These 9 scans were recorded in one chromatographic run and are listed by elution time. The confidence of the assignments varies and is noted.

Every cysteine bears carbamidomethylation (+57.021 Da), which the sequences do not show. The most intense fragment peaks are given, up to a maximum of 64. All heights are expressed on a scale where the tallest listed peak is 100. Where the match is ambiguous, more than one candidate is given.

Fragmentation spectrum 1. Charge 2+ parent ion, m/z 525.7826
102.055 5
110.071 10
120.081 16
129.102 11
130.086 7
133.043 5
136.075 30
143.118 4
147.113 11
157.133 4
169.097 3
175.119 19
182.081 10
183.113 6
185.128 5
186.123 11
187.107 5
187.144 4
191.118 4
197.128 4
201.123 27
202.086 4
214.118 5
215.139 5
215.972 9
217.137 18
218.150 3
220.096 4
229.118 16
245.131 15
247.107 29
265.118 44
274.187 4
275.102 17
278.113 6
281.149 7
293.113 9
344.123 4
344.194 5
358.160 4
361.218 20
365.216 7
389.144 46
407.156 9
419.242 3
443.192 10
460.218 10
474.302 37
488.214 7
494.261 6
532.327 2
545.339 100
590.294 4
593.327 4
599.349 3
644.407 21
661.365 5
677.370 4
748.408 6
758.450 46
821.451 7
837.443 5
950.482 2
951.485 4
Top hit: VEEVVEFAK via the M+1 peak
Conf.: probable, 90%
Competing matches: n/a
Labelled peaks:
102.055 5 <immonium E>
110.071 10 <n/a>
120.081 16 <immonium F>
129.102 11 <y1-H2O>
130.086 7 <y1-NH3>
133.043 5 <n/a>
136.075 30 <n/a>
143.118 4 <n/a>
147.113 11 <y1>
157.133 4 <n/a>
169.097 3 <n/a>
175.119 19 <n/a>
182.081 10 <n/a>
183.113 6 <n/a>
185.128 5 <n/a>
186.123 11 <n/a>
187.107 5 <n/a>
187.144 4 <n/a>
191.118 4 <n/a>
197.128 4 <n/a>
201.123 27 <a2>
202.086 4 <n/a>
214.118 5 <n/a>
215.139 5 <n/a>
215.972 9 <n/a>
217.137 18 <n/a>
218.150 3 <y2>
220.096 4 <n/a>
229.118 16 <b2>
245.131 15 <n/a>
247.107 29 <n/a>
265.118 44 <n/a>
274.187 4 <n/a>
275.102 17 <n/a>
278.113 6 <n/a>
281.149 7 <n/a>
293.113 9 <n/a>
344.123 4 <n/a>
344.194 5 <n/a>
358.160 4 <b3>
361.218 20 <n/a>
365.216 7 <y3>
389.144 46 <n/a>
407.156 9 <n/a>
419.242 3 <n/a>
443.192 10 <n/a>
460.218 10 <n/a>
474.302 37 <n/a>
488.214 7 <n/a>
494.261 6 <y4>
532.327 2 <n/a>
545.339 100 <n/a>
590.294 4 <n/a>
593.327 4 <y5>
599.349 3 <n/a>
644.407 21 <n/a>
661.365 5 <n/a>
677.370 4 <n/a>
748.408 6 <n/a>
758.450 46 <n/a>
821.451 7 <n/a>
837.443 5 <n/a>
950.482 2 <y8>
951.485 4 <y8 iso1>

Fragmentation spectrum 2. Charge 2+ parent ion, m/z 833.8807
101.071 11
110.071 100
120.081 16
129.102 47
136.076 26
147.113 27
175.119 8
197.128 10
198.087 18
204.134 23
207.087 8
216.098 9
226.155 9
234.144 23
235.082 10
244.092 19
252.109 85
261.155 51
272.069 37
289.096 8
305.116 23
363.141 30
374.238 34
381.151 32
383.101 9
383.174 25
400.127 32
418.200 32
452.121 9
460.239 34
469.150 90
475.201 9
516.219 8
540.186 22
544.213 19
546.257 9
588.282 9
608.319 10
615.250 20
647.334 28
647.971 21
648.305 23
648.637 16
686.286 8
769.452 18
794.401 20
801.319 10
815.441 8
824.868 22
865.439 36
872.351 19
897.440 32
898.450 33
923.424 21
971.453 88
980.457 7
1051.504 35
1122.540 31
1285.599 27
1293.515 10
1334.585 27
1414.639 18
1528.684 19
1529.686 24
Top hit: HNEYAADEFGSALGGK via the M+1 peak
Conf.: secure, 99%
Competing matches: n/a
Labelled peaks:
101.071 11 <n/a>
110.071 100 <immonium H>
120.081 16 <immonium F>
129.102 47 <y1-H2O>
136.076 26 <immonium Y>
147.113 27 <y1>
175.119 8 <n/a>
197.128 10 <n/a>
198.087 18 <internal GSA-H2O>
204.134 23 <y2>
207.087 8 <n/a>
216.098 9 <internal GSA>
226.155 9 <n/a>
234.144 23 <n/a>
235.082 10 <b2-NH3>
244.092 19 <internal NE>
252.109 85 <b2>
261.155 51 <y3>
272.069 37 <n/a>
289.096 8 <n/a>
305.116 23 <n/a>
363.141 30 <b3-H2O>
374.238 34 <y4>
381.151 32 <b3>
383.101 9 <n/a>
383.174 25 <n/a>
400.127 32 <n/a>
418.200 32 <n/a>
452.121 9 <n/a>
460.239 34 <n/a>
469.150 90 <n/a>
475.201 9 <n/a>
516.219 8 <a4>
540.186 22 <n/a>
544.213 19 <b4>
546.257 9 <n/a>
588.282 9 <n/a>
608.319 10 <n/a>
615.250 20 <b5>
647.334 28 <n/a>
647.971 21 <n/a>
648.305 23 <n/a>
648.637 16 <n/a>
686.286 8 <b6>
769.452 18 <n/a>
794.401 20 <n/a>
801.319 10 <b7>
815.441 8 <n/a>
824.868 22 <prec-NH3++>
865.439 36 <y9>
872.351 19 <n/a>
897.440 32 <n/a>
898.450 33 <n/a>
923.424 21 <n/a>
971.453 88 <n/a>
980.457 7 <y10>
1051.504 35 <y11>
1122.540 31 <y12>
1285.599 27 <y13>
1293.515 10 <n/a>
1334.585 27 <n/a>
1414.639 18 <y14>
1528.684 19 <y15>
1529.686 24 <y15 iso1>

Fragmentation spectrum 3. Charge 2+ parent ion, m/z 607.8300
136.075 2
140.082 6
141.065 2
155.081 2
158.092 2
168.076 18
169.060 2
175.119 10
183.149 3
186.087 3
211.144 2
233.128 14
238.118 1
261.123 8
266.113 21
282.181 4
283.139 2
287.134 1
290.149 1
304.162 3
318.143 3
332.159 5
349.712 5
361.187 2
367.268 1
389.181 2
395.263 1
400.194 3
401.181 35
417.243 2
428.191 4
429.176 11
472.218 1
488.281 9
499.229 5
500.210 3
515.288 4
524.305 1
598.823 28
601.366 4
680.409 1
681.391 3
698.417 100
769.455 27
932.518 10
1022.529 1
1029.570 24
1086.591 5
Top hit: not identified

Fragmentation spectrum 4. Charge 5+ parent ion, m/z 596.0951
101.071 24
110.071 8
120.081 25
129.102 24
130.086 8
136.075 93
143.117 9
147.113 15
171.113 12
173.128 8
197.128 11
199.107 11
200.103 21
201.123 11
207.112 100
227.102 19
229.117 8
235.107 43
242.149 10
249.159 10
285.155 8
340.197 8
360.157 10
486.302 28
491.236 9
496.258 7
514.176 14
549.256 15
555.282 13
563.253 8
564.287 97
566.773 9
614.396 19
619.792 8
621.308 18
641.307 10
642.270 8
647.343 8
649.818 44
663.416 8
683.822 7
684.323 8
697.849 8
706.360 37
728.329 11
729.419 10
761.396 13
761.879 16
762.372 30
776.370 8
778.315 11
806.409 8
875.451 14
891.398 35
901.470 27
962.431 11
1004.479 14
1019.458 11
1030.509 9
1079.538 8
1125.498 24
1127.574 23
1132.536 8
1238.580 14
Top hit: no peptide assigned

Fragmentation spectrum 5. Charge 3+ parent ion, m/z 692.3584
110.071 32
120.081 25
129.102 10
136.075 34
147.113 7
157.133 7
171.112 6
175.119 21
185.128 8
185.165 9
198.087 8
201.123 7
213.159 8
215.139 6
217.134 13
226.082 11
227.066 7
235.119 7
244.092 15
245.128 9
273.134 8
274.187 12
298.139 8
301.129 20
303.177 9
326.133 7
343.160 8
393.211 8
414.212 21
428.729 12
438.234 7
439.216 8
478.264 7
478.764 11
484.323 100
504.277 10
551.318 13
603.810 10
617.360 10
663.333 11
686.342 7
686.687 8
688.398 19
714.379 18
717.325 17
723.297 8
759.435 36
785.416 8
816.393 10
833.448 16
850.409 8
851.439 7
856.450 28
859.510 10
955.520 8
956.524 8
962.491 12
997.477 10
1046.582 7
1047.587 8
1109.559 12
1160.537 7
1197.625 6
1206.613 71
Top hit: unidentified

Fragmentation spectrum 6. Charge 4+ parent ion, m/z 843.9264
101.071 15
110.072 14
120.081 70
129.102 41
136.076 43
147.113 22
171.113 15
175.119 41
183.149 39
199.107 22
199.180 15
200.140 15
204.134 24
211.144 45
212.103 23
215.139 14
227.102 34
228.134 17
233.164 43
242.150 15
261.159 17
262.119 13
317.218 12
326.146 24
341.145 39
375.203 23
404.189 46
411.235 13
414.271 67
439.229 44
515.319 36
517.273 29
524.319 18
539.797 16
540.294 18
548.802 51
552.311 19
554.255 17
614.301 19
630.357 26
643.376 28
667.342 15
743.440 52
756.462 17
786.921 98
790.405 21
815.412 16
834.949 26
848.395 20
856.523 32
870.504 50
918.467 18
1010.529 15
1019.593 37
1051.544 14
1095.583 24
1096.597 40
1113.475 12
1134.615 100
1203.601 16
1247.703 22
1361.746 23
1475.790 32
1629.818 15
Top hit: LFNATNFLQLNQEHFDDLNPENIQTPLGK via the M+2 peak
Conf.: probable, 85%
Competing matches: something else (outside chance, 15%)
Labelled peaks:
101.071 15 <immonium Q>
110.072 14 <immonium H>
120.081 70 <immonium F>
129.102 41 <y1-H2O>
136.076 43 <n/a>
147.113 22 <y1>
171.113 15 <n/a>
175.119 41 <n/a>
183.149 39 <n/a>
199.107 22 <n/a>
199.180 15 <n/a>
200.140 15 <n/a>
204.134 24 <y2>
211.144 45 <n/a>
212.103 23 <n/a>
215.139 14 <n/a>
227.102 34 <n/a>
228.134 17 <n/a>
233.164 43 <a2>
242.150 15 <n/a>
261.159 17 <b2>
262.119 13 <n/a>
317.218 12 <y3>
326.146 24 <n/a>
341.145 39 <internal NPE>
375.203 23 <b3>
404.189 46 <n/a>
411.235 13 <n/a>
414.271 67 <y4>
439.229 44 <n/a>
515.319 36 <y5>
517.273 29 <n/a>
524.319 18 <n/a>
539.797 16 <y10-H2O++>
540.294 18 <y10-NH3++>
548.802 51 <y10++>
552.311 19 <n/a>
554.255 17 <n/a>
614.301 19 <n/a>
630.357 26 <n/a>
643.376 28 <y6>
667.342 15 <n/a>
743.440 52 <n/a>
756.462 17 <y7>
786.921 98 <n/a>
790.405 21 <n/a>
815.412 16 <n/a>
834.949 26 <n/a>
848.395 20 <n/a>
856.523 32 <n/a>
870.504 50 <y8>
918.467 18 <n/a>
1010.529 15 <n/a>
1019.593 37 <n/a>
1051.544 14 <n/a>
1095.583 24 <n/a>
1096.597 40 <y10>
1113.475 12 <n/a>
1134.615 100 <n/a>
1203.601 16 <n/a>
1247.703 22 <n/a>
1361.746 23 <n/a>
1475.790 32 <n/a>
1629.818 15 <n/a>

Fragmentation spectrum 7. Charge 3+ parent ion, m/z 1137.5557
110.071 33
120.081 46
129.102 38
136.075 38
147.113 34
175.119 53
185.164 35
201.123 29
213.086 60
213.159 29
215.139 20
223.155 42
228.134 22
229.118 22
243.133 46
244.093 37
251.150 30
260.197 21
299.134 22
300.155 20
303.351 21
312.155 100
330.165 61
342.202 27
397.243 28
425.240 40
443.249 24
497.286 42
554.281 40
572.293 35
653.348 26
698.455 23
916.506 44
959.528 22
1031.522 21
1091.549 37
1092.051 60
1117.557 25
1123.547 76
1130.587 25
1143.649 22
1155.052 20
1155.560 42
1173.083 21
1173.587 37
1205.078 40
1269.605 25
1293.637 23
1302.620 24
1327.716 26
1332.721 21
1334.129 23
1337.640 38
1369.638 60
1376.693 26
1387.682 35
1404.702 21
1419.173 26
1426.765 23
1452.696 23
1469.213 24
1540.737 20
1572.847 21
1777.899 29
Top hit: ETVIEVAEEYPEVELTHM[Oxidation]YVDNAAMQLIR via the M+2 peak
Conf.: probable, 90%
Competing matches: n/a
Labelled peaks:
110.071 33 <immonium H>
120.081 46 <n/a>
129.102 38 <n/a>
136.075 38 <immonium Y>
147.113 34 <n/a>
175.119 53 <y1>
185.164 35 <internal VI-CO>
201.123 29 <internal TV>
213.086 60 <b2-H2O>
213.159 29 <internal VI>
215.139 20 <internal LT>
223.155 42 <n/a>
228.134 22 <n/a>
229.118 22 <internal EV>
243.133 46 <internal IE>
244.093 37 <n/a>
251.150 30 <n/a>
260.197 21 <n/a>
299.134 22 <n/a>
300.155 20 <internal EVA>
303.351 21 <n/a>
312.155 100 <b3-H2O>
330.165 61 <b3>
342.202 27 <internal VIE>
397.243 28 <n/a>
425.240 40 <b4-H2O>
443.249 24 <b4>
497.286 42 <n/a>
554.281 40 <b5-H2O>
572.293 35 <b5>
653.348 26 <b6-H2O>
698.455 23 <n/a>
916.506 44 <y8>
959.528 22 <n/a>
1031.522 21 <y9>
1091.549 37 <y19-CH4SO++>
1092.051 60 <y19-CH4SO++ iso1>
1117.557 25 <n/a>
1123.547 76 <y19++>
1130.587 25 <y10>
1143.649 22 <n/a>
1155.052 20 <n/a>
1155.560 42 <n/a>
1173.083 21 <y20-CH4SO++>
1173.587 37 <y20-CH4SO++ iso1>
1205.078 40 <y20++>
1269.605 25 <y21++>
1293.637 23 <y11>
1302.620 24 <n/a>
1327.716 26 <n/a>
1332.721 21 <n/a>
1334.129 23 <y22++>
1337.640 38 <y23-CH4SO++>
1369.638 60 <y23++>
1376.693 26 <y12-CH4SO>
1387.682 35 <n/a>
1404.702 21 <n/a>
1419.173 26 <y24++>
1426.765 23 <n/a>
1452.696 23 <n/a>
1469.213 24 <n/a>
1540.737 20 <n/a>
1572.847 21 <n/a>
1777.899 29 <n/a>

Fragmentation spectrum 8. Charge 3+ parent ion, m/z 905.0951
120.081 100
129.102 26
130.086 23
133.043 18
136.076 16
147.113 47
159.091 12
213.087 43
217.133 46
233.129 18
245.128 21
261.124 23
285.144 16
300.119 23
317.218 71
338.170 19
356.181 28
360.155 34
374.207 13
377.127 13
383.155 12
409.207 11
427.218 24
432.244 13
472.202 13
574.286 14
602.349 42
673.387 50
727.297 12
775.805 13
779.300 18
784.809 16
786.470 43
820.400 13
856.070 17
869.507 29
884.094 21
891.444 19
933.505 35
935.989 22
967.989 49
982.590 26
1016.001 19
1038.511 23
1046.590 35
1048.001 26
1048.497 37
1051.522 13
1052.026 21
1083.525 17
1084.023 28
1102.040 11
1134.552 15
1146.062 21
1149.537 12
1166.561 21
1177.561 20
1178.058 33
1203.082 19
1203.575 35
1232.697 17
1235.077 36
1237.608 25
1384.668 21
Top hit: none found

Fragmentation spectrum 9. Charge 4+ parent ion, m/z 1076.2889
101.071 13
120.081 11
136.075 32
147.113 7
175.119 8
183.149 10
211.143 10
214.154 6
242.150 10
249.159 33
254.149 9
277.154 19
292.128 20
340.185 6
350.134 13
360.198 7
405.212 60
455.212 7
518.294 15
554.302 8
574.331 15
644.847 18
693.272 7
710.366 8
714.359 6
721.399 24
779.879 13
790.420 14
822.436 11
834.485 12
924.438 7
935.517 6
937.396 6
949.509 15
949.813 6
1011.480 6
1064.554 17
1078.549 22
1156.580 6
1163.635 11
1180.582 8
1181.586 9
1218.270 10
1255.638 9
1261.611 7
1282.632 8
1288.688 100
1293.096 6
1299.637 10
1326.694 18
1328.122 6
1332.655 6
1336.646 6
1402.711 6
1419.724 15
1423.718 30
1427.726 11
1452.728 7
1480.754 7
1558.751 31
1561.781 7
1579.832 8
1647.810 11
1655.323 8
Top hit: IYELMNAVDEYIPEPVRETDKDFLMPIEDIFTIQGR via the M+2 peak
Conf.: probable, 85%
Competing matches: something else (outside chance, 15%)
Labelled peaks:
101.071 13 <immonium Q>
120.081 11 <immonium F>
136.075 32 <immonium Y>
147.113 7 <n/a>
175.119 8 <y1>
183.149 10 <internal IP-CO>
211.143 10 <internal IP>
214.154 6 <internal IQ-CO>
242.150 10 <internal IQ>
249.159 33 <a2>
254.149 9 <n/a>
277.154 19 <b2>
292.128 20 <n/a>
340.185 6 <internal IPE>
350.134 13 <n/a>
360.198 7 <y3>
405.212 60 <n/a>
455.212 7 <internal PIED>
518.294 15 <n/a>
554.302 8 <n/a>
574.331 15 <y5>
644.847 18 <y11++>
693.272 7 <n/a>
710.366 8 <y12++>
714.359 6 <n/a>
721.399 24 <y6>
779.879 13 <n/a>
790.420 14 <n/a>
822.436 11 <n/a>
834.485 12 <y7>
924.438 7 <n/a>
935.517 6 <n/a>
937.396 6 <n/a>
949.509 15 <y8>
949.813 6 <n/a>
1011.480 6 <n/a>
1064.554 17 <n/a>
1078.549 22 <y9>
1156.580 6 <n/a>
1163.635 11 <n/a>
1180.582 8 <n/a>
1181.586 9 <n/a>
1218.270 10 <n/a>
1255.638 9 <n/a>
1261.611 7 <n/a>
1282.632 8 <n/a>
1288.688 100 <y11>
1293.096 6 <n/a>
1299.637 10 <n/a>
1326.694 18 <n/a>
1328.122 6 <n/a>
1332.655 6 <n/a>
1336.646 6 <n/a>
1402.711 6 <y12-NH3>
1419.724 15 <y12>
1423.718 30 <y24++>
1427.726 11 <n/a>
1452.728 7 <n/a>
1480.754 7 <n/a>
1558.751 31 <n/a>
1561.781 7 <y26++>
1579.832 8 <n/a>
1647.810 11 <n/a>
1655.323 8 <n/a>

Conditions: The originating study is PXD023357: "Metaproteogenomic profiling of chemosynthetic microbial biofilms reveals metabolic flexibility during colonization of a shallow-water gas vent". Digestion was done with trypsin.